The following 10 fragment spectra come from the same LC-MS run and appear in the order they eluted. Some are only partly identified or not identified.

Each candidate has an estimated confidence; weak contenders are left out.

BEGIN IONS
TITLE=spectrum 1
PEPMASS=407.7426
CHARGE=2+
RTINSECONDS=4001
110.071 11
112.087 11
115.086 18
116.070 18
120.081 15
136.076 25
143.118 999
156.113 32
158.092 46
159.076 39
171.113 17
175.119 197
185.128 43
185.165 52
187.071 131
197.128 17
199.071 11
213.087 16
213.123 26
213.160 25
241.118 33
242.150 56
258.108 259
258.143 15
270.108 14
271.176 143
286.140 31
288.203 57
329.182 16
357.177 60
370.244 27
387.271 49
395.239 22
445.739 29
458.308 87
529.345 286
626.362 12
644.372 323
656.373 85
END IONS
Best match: (cam)-IDAAVIR
Confidence: 90%
Formula: C35H63N11O11
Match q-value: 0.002
Precursor neutral mass: 813.471 Da
Annotated peaks: imm. R-NH3 (112.087), a(1) (143.118), y(1)-NH3 (158.092), int DA-CO (159.076), b(1) (171.113), y(1) (175.119), int VI-CO (185.165), int DA (187.071), int VI (213.160), int AAV (242.150), int DAA (258.108), a(2) (258.143), y(2)-NH3 (271.176), b(2) (286.140), y(2) (288.203), a(3) (329.182), b(3) (357.177), y(3)-NH3 (370.244), y(3) (387.271), y(4) (458.308), y(5) (529.345), y(6)-H2O (626.362), y(6) (644.372)

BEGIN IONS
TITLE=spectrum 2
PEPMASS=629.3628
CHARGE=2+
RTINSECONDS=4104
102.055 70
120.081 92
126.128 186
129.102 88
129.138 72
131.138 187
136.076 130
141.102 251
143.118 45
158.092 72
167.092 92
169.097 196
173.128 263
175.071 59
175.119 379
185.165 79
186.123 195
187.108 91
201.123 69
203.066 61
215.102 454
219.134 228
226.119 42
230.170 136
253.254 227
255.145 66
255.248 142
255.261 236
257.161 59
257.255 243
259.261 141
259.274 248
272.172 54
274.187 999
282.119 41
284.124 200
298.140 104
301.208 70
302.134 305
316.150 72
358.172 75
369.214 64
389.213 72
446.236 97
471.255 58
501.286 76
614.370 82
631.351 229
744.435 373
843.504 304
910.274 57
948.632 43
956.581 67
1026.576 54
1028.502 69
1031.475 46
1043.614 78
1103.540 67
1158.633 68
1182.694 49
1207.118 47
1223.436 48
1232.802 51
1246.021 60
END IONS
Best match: VDSLVIK(cam)GDVR
Confidence: 70%
Not ruled out: other 30%
Precursor neutral mass: 1256.711 Da
Annotated peaks: y(1)-NH3 (158.092), int SL-CO (173.128), int DS-CO (175.071), y(1) (175.119), a(2) (187.108), int SL (201.123), int DS (203.066), b(2) (215.102), y(2)-NH3 (257.161), y(2) (274.187), b(3)-H2O (284.124), int DSL-H2O (298.140), b(3) (302.134), int DSL (316.150), int K(cam)GD (358.172), y(3) (389.213), y(4) (446.236), int IK(cam)GD (471.255), y(5) (631.351), y(6) (744.435), y(7) (843.504), y(8) (956.581), y(9) (1043.614)

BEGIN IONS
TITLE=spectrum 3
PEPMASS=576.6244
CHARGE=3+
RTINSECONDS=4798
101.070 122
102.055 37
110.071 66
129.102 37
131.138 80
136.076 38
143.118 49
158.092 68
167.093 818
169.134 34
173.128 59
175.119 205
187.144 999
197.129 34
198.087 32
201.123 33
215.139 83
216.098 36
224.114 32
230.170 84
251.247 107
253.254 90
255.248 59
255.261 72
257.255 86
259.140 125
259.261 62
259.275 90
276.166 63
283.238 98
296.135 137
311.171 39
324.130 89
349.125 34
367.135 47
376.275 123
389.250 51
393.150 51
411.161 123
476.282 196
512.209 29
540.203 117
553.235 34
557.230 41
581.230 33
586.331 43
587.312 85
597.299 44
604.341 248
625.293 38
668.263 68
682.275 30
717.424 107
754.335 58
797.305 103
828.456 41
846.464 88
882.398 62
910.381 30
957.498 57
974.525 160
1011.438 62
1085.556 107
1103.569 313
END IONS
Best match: TIDTH(cam)EQEIQSLTR
Confidence: 55%
Not ruled out: TID(cam)THEQEIQSLTR 15%; other 30%
Positional isomers that this scan does not fully resolve.
Precursor neutral mass: 1726.851 Da
Annotated peaks under the best match: imm. Q (101.070), imm. E (102.055), imm. H (110.071), y(1)-NH3 (158.092), int SL-CO (173.128), y(1) (175.119), a(2) (187.144), b(2)-H2O (197.129), int QS-H2O (198.087), int SL (201.123), b(2) (215.139), int QS (216.098), y(2)-NH3 (259.140), y(2) (276.166), int TH(cam) (296.135), int H(cam)E (324.130), y(3) (389.250), int DTH(cam)-H2O (393.150), int DTH(cam) (411.161), y(4) (476.282), int DTH(cam)E (540.203), int TH(cam)EQ (553.235), int H(cam)EQE (581.230), y(5)-H2O (586.331), y(5)-NH3 (587.312), a(5) (597.299), y(5) (604.341), b(5) (625.293), y(6) (717.424), b(6) (754.335), y(7)-H2O (828.456), y(7) (846.464), b(7) (882.398), y(8)-NH3 (957.498), y(8) (974.525), b(8) (1011.438), y(9)-H2O (1085.556), y(9) (1103.569)

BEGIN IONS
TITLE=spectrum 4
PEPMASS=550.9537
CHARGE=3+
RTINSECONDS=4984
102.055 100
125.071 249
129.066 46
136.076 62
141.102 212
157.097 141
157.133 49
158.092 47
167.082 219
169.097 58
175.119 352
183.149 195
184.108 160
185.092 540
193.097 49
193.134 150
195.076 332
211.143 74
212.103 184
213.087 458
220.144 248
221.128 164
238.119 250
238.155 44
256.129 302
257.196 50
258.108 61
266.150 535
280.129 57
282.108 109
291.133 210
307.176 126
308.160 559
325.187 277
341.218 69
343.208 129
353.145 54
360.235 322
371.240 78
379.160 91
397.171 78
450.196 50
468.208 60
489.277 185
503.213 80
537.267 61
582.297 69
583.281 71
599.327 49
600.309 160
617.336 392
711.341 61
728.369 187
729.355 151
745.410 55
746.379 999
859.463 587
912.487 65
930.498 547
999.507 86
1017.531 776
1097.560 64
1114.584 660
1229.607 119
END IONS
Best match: NPLPDPSAIEQEK(cam)R
Confidence: 75%
Not ruled out: other 25%
Precursor neutral mass: 1649.839 Da
Annotated peaks: imm. E (102.055), int PS-CO (157.097), y(1)-NH3 (158.092), int PS-H2O (167.082), y(1) (175.119), int PL-CO (183.149), a(2) (184.108), int PS (185.092), b(2)-NH3 (195.076), int PL (211.143), b(2) (212.103), int PD (213.087), int PSA-H2O (238.119), int PSA (256.129), int EQ (258.108), b(3)-H2O (307.176), b(3)-NH3 (308.160), b(3) (325.187), y(2)-NH3 (343.208), y(2) (360.235), int PDPS (397.171), int PDPSA (468.208), y(3) (489.277), b(5) (537.267), y(4)-H2O (599.327), y(4)-NH3 (600.309), y(4) (617.336), y(5)-H2O (728.369), y(5)-NH3 (729.355), y(5) (746.379), y(6) (859.463), y(7)-H2O (912.487), y(7) (930.498), y(8) (1017.531), y(9)-NH3 (1097.560), y(9) (1114.584), y(10) (1229.607)

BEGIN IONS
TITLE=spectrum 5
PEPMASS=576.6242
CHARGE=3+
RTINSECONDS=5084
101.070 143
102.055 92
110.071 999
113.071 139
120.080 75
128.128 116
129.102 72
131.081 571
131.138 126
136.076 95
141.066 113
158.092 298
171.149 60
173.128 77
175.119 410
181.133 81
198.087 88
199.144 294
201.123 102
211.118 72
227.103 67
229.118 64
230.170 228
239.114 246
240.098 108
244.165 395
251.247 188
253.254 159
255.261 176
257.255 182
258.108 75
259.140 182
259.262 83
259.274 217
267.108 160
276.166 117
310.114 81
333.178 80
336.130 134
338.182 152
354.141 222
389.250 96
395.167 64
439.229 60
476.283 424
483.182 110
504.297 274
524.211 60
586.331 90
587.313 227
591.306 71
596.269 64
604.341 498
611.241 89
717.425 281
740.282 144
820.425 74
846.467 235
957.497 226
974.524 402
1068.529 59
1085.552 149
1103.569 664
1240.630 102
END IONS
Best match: (cam)-TIDTHEQEIQSLTR
Confidence: 70%
Not ruled out: other 30%
Precursor neutral mass: 1726.851 Da
Annotated peaks: imm. Q (101.070), imm. E (102.055), imm. H (110.071), a(1) (131.081), y(1)-NH3 (158.092), int SL-CO (173.128), y(1) (175.119), int SL (201.123), int TH-CO (211.118), int ID (229.118), int TH (239.114), int EQ-H2O (240.098), a(2) (244.165), int EQ (258.108), y(2)-NH3 (259.140), int HE (267.108), y(2) (276.166), int DTH-H2O (336.130), int DTH (354.141), y(3) (389.250), int HEQ (395.167), y(4) (476.283), int DTHE (483.182), int HEQE (524.211), y(5)-H2O (586.331), y(5)-NH3 (587.313), y(5) (604.341), y(6) (717.425), y(7) (846.467), y(8)-NH3 (957.497), y(8) (974.524), y(9)-H2O (1085.552), y(9) (1103.569), y(10) (1240.630)

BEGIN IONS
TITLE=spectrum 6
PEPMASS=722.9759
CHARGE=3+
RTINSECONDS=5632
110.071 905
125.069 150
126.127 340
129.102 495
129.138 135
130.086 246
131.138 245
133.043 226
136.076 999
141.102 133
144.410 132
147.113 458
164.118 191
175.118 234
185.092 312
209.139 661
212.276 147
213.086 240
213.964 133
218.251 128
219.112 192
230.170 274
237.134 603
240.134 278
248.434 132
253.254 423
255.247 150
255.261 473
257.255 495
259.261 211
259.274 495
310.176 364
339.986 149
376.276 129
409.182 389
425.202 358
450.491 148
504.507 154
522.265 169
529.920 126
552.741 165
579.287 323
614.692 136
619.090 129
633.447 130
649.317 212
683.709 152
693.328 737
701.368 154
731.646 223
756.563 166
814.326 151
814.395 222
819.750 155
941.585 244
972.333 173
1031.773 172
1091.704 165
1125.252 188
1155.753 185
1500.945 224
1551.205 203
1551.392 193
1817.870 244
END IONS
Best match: HVGDLGNIDC(cam)DM(ox)N(deam)GNIDYK
Confidence: 75%
Not ruled out: HVGDLGNIDC(cam)DM(ox)NGN(deam)IDYK 10%
Precursor neutral mass: 2165.906 Da
Annotated peaks under the best match: imm. H (110.071), y(1)-H2O (129.102), y(1)-NH3 (130.086), imm. C(cam) (133.043), imm. Y (136.076), y(1) (147.113), a(2) (209.139), b(2) (237.134), y(2) (310.176), b(4) (409.182), y(3) (425.202), b(5) (522.265), b(6) (579.287), b(7) (693.328), y(14)-H2O^2 (814.326)

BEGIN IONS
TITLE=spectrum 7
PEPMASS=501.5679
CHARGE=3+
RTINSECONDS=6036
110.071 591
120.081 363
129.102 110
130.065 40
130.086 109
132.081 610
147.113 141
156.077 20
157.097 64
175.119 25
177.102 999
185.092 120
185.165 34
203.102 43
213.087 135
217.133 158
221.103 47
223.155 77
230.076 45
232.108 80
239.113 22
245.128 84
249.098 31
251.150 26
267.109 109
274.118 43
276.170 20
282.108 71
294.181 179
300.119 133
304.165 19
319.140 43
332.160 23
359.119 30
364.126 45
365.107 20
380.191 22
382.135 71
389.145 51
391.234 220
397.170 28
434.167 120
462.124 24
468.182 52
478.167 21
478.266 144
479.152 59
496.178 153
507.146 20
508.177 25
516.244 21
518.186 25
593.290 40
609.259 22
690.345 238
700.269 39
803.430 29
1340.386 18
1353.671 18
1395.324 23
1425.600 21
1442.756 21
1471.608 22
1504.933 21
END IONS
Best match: (cam)-FNDEHIPDSPFK
Confidence: 75%
Not ruled out: other 25%
Precursor neutral mass: 1501.682 Da
Annotated peaks: imm. H (110.071), imm. F (120.081), y(1)-H2O (129.102), y(1)-NH3 (130.086), y(1) (147.113), int SP-CO (157.097), a(1) (177.102), int SP (185.092), int PD (213.087), int PF-CO (217.133), int HI-CO (223.155), int ND (230.076), int EH-CO (239.113), int PF (245.128), int EH-H2O (249.098), int HI (251.150), int EH (267.109), y(2)-H2O (276.170), int PDS-H2O (282.108), y(2) (294.181), int PDS (300.119), b(2) (319.140), int SPF (332.160), int NDE (359.119), int DEH-H2O (364.126), int EHI (380.191), int DEH (382.135), y(3) (391.234), int PDSP (397.170), b(3) (434.167), y(4) (478.266), int NDEH (496.178), y(5) (593.290), y(6) (690.345), b(5) (700.269), y(7) (803.430)

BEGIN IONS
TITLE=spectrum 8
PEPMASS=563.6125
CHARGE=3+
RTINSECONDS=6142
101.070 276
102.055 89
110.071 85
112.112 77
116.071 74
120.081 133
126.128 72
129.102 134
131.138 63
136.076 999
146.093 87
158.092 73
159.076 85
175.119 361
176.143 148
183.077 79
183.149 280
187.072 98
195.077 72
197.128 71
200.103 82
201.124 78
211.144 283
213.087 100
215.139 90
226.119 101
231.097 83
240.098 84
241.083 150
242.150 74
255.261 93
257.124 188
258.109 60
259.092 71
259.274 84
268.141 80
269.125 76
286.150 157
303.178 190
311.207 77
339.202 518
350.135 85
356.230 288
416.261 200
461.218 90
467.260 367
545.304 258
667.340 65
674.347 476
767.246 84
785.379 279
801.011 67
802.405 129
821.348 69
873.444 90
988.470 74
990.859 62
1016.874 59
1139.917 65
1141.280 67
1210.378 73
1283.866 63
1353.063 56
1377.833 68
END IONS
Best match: (+26)-LAQQYADAQEEIQR
Confidence: 90%
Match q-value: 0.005
Precursor neutral mass: 1687.816 Da
Annotated peaks: imm. Q (101.070), imm. E (102.055), a(1) (112.112), imm. Y (136.076), y(1)-NH3 (158.092), int AD-CO (159.076), y(1) (175.119), a(2) (183.149), int AD (187.072), int AQ (200.103), b(2) (211.144), int EE-CO (231.097), int QE-H2O (240.098), int EE-H2O (241.083), int IQ (242.150), int QQ (257.124), int QE (258.109), int EE (259.092), y(2)-NH3 (286.150), y(2) (303.178), a(3) (311.207), b(3) (339.202), int YAD (350.135), y(3) (416.261), b(4) (467.260), y(4) (545.304), y(5) (674.347), y(6)-NH3 (785.379), y(6) (802.405), y(7) (873.444), y(8) (988.470)

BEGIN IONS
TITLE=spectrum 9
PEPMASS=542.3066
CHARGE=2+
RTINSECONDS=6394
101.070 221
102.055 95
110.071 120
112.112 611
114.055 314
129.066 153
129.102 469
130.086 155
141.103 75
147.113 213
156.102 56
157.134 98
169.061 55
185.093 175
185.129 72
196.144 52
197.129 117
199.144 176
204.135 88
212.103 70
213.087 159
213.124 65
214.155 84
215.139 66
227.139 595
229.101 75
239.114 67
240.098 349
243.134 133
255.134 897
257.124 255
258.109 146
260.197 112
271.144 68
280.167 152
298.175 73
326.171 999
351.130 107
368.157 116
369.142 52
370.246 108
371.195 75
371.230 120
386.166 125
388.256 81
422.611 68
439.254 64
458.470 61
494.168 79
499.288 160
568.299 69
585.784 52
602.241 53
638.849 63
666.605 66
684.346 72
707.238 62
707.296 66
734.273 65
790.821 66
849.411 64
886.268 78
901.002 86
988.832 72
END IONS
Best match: (+26)-IDALEQQLK
Confidence: 90%
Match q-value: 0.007
Precursor neutral mass: 1082.599 Da
Annotated peaks: imm. Q (101.070), imm. E (102.055), a(1) (112.112), y(1)-H2O (129.102), y(1)-NH3 (130.086), y(1) (147.113), int AL-CO (157.134), int AL (185.129), int LE-CO (215.139), a(2) (227.139), int EQ-H2O (240.098), int LE (243.134), b(2) (255.134), int QQ (257.124), int EQ (258.109), y(2) (260.197), a(3) (298.175), b(3) (326.171), int EQQ-H2O (368.157), y(3)-H2O (370.246), int LEQ (371.195), y(3)-NH3 (371.230), int EQQ (386.166), y(3) (388.256), b(4) (439.254), y(4)-NH3 (499.288), b(5) (568.299)

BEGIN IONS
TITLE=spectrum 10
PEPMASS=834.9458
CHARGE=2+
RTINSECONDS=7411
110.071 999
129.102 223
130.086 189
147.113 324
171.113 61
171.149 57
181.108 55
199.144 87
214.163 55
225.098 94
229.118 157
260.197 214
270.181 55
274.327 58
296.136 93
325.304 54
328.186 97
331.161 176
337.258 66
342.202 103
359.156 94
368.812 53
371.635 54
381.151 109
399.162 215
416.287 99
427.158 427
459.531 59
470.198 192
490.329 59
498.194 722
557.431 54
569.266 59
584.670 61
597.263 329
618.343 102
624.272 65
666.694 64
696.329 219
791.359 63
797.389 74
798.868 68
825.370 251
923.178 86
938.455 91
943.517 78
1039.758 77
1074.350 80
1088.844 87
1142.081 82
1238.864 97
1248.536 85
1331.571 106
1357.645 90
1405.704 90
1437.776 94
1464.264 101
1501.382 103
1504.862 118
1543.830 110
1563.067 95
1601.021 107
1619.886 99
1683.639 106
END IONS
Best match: DSSHAVVELISN(deam)GVIK
Confidence: 90%
Formula: C72H121N19O26
Precursor neutral mass: 1667.877 Da
Annotated peaks: imm. H (110.071), y(1)-H2O (129.102), y(1)-NH3 (130.086), y(1) (147.113), int AV (171.113), int VV-CO (171.149), int VV (199.144), int SH (225.098), int VE (229.118), y(2) (260.197), int AVV (270.181), int SHA (296.136), int VVE (328.186), int VEL (342.202), int SN(deam)GV (359.156), a(4) (399.162), y(4) (416.287), b(4) (427.158), a(5) (470.198), b(5) (498.194), a(6) (569.266), b(6) (597.263), y(6) (618.343), b(7) (696.329), b(8) (825.370), b(9) (938.455)

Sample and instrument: Species sampled: Mytilus galloprovincialis. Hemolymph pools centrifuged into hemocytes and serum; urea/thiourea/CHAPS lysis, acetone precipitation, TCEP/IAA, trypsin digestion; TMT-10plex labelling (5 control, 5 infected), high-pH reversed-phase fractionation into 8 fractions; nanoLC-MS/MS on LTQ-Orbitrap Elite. Conditions of this sample: run type: fraction series; material: hemocytes; tmt mix: 5 control and 5 Vibrio splendidus infected pools; fraction: high pH fraction 1. Peptides were produced with trypsin as the protease. Instrument = LTQ Orbitrap Elite.